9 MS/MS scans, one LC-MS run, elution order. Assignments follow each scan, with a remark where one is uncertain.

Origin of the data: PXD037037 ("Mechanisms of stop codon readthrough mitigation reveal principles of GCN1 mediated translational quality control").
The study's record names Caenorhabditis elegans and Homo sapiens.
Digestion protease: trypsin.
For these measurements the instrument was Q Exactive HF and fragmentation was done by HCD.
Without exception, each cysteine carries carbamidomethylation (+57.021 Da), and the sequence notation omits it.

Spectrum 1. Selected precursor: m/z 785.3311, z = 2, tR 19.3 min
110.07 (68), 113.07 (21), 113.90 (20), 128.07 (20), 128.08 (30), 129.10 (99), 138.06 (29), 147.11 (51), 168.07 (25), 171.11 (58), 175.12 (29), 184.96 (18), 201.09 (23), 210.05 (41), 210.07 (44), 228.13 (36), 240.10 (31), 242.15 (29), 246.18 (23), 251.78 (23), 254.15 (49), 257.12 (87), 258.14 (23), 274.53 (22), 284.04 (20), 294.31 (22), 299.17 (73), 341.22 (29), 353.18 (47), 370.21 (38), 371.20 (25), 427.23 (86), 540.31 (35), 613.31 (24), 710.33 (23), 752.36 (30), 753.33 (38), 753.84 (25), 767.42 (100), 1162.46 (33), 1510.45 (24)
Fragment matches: none
Shortlist: not identified

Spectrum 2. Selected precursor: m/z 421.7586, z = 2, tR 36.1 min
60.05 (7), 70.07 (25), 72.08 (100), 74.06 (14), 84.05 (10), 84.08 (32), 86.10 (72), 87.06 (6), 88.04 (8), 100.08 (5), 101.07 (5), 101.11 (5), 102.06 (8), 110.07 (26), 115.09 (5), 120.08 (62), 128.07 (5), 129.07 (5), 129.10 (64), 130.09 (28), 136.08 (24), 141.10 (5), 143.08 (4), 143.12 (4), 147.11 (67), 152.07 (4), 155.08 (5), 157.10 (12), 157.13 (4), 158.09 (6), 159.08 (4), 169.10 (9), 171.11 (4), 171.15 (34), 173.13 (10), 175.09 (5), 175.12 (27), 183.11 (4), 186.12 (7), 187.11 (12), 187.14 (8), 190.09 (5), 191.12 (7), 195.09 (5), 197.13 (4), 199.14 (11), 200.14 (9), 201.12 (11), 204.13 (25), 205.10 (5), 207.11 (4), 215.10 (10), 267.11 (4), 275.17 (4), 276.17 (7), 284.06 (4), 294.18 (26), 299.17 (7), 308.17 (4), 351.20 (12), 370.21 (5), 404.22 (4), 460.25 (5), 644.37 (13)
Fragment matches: 72.08 is Imm-V; 84.08 is Imm-K-NH3; 86.10 is Imm-L/I; 87.06 is Imm-N; 101.11 is Imm-K; 129.10 is y1-H2O+; 130.09 is y1-NH3+; 147.11 is y1+; 171.15 is a2+; 186.12 is y2-H2O+; 187.11 is y2-NH3+; 199.14 is b2+; 204.13 is y2+; 275.17 is y3+; 299.17 is int AIN; 370.21 is int AINA; 460.25 is y5+; 644.37 is y7+
Shortlist:
1. VVAINAAGK (confidence 0.70)
2. something unlisted (confidence 0.30)

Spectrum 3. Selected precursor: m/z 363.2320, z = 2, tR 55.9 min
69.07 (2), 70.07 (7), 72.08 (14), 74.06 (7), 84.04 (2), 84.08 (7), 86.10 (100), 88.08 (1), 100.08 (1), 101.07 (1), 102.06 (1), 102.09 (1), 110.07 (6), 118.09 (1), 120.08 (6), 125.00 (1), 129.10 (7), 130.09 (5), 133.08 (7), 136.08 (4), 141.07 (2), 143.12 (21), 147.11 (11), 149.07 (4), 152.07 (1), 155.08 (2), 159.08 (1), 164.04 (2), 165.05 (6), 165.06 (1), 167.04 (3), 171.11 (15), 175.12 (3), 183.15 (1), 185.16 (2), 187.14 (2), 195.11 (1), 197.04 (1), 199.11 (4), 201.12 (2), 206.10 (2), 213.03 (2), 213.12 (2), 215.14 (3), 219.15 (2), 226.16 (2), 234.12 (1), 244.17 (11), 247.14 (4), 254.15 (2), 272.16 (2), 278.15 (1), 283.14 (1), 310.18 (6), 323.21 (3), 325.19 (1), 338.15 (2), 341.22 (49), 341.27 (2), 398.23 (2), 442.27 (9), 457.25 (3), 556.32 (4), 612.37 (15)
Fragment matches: 70.07 is Imm-P; 74.06 is Imm-T; 84.08 is Imm-K-NH3; 86.10 is Imm-L/I; 129.10 is y1-H2O+; 130.09 is y1-NH3+; 143.12 is a2+; 147.11 is y1+; 171.11 is b2+; 187.14 is int IT-CO; 195.11 is int PP; 199.11 is int TP; 213.12 is y4-NH3++; 215.14 is int IT; 226.16 is y2-H2O+; 244.17 is y2+; 254.15 is int GIT-H2O; 272.16 is int GIT; 323.21 is y3-H2O+; 341.22 is y3+; 442.27 is y4+; 612.37 is y6+
Shortlist:
1. LGITPPK (confidence 0.95)
Modifications: none
Theoretical neutral mass: 724.4483 Da
Bond coverage: 6 of 6
Protein's organism: Caenorhabditis elegans

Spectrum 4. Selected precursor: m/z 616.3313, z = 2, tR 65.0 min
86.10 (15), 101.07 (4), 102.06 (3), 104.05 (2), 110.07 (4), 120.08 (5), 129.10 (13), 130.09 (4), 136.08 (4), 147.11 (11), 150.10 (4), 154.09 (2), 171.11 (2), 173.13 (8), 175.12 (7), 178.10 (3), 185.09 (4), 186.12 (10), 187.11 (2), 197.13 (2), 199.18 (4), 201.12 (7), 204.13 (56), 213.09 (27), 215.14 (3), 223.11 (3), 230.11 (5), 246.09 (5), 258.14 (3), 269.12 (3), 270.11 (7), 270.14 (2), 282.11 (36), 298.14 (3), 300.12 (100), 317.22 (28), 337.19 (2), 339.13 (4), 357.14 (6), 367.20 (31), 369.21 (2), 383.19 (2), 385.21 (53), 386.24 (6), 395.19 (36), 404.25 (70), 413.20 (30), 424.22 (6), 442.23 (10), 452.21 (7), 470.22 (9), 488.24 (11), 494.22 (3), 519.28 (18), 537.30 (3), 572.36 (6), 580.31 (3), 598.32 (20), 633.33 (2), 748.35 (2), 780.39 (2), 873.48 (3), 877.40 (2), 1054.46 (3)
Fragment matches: none
Shortlist: unknown

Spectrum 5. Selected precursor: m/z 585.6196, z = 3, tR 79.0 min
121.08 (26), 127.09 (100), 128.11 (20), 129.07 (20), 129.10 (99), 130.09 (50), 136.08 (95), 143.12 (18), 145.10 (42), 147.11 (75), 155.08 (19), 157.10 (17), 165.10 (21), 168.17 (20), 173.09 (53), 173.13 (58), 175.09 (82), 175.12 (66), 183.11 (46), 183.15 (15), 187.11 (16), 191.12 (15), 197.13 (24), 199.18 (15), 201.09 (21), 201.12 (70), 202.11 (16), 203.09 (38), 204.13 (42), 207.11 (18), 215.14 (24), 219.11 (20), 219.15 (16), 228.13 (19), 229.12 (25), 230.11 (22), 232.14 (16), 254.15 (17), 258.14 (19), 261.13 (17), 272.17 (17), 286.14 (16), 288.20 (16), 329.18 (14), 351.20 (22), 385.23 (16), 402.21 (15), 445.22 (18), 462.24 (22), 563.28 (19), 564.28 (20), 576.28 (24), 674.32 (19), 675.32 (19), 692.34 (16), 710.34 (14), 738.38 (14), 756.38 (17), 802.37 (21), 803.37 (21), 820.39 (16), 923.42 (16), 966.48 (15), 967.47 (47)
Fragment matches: 129.10 is y1-H2O+; 130.09 is y1-NH3+; 136.08 is Imm-Y; 147.11 is y1+; 173.13 is a2+; 183.11 is b2-H2O+; 187.11 is y2-NH3+; 201.12 is b2+; 204.13 is y2+; 228.13 is int AGV; 230.11 is int TAG; 254.15 is b3-H2O+; 329.18 is b4+; 351.20 is y3+; 564.28 is precursor-CH4SO+++
Shortlist:
1. VTAGVEAEM(ox)HVTYFGK (confidence 0.80)
2. something unlisted (confidence 0.20)

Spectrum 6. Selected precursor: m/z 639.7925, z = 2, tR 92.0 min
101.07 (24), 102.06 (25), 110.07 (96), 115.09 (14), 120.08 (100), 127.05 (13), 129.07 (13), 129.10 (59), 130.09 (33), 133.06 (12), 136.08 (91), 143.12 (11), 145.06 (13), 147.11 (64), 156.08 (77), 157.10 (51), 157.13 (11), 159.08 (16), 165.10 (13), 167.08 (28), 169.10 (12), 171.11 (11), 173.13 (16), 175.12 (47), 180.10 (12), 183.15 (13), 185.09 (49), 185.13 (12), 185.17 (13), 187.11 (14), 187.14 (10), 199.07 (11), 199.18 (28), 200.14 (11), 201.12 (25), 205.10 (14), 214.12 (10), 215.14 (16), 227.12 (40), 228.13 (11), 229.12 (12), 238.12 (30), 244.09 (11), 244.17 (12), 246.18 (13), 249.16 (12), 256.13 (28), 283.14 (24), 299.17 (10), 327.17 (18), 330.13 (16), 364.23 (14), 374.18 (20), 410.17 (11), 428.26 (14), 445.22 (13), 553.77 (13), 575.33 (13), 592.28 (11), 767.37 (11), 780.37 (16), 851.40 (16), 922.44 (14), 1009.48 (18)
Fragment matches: none
Shortlist: none found

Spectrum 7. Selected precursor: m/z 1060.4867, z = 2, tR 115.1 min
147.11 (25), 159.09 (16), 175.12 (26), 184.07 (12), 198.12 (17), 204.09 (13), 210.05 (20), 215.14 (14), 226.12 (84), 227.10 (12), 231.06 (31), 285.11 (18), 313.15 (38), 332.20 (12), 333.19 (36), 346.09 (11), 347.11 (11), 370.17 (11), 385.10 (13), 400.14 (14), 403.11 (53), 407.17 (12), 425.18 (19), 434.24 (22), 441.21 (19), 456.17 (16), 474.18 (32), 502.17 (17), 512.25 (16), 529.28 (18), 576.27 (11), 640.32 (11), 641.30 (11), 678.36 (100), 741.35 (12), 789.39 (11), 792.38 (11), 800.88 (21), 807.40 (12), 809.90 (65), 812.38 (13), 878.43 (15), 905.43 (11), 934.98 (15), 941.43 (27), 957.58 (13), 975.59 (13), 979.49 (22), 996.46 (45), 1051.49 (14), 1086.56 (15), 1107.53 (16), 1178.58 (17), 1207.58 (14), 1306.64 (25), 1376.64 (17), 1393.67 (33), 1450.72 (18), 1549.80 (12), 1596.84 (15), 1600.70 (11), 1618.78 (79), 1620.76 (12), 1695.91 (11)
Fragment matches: none
Shortlist: not identified

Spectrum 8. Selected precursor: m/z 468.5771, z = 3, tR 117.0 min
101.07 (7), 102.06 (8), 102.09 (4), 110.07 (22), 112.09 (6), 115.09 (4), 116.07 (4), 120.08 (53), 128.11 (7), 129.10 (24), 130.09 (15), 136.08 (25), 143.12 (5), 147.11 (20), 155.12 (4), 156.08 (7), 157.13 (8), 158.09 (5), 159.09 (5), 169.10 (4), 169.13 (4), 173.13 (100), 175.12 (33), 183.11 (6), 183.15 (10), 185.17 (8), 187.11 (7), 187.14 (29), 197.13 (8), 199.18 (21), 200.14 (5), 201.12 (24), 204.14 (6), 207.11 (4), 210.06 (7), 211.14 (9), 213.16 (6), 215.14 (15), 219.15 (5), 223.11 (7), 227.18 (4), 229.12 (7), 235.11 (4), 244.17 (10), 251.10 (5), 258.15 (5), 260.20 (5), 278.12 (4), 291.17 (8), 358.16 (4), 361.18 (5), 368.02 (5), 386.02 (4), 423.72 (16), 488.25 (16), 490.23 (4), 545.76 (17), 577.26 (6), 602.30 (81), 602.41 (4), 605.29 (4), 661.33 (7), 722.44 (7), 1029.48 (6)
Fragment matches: 102.06 is Imm-E; 112.09 is Imm-R-NH3; 158.09 is y1-NH3+; 173.13 is a2+; 175.12 is y1+; 183.11 is b2-H2O+; 201.12 is b2+; 358.16 is int LDE; 361.18 is y3+; 423.72 is y7++; 488.25 is y8++; 490.23 is y4+; 545.76 is y9++; 577.26 is y5+; 602.30 is y10++
Shortlist:
1. SILDELRSEADR (confidence 0.99)
Modifications: none
Theoretical neutral mass: 1402.7052 Da
Bond coverage: 8 of 11
Protein's organism: Caenorhabditis elegans

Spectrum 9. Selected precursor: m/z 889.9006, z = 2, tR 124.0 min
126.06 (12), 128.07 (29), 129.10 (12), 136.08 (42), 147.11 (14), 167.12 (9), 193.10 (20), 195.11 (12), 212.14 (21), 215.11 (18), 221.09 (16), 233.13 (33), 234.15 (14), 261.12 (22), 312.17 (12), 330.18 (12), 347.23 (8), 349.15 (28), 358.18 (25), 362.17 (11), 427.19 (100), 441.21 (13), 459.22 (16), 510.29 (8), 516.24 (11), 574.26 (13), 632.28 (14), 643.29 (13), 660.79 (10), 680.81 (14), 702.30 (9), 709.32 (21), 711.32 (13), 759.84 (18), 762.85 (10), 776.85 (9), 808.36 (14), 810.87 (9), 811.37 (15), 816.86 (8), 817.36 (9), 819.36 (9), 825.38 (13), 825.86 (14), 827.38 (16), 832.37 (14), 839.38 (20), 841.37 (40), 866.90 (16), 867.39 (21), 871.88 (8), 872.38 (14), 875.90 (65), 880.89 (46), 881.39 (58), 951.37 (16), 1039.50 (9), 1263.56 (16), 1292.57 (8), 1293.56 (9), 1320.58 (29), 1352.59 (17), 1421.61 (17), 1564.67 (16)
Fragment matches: none
Shortlist: no peptide assigned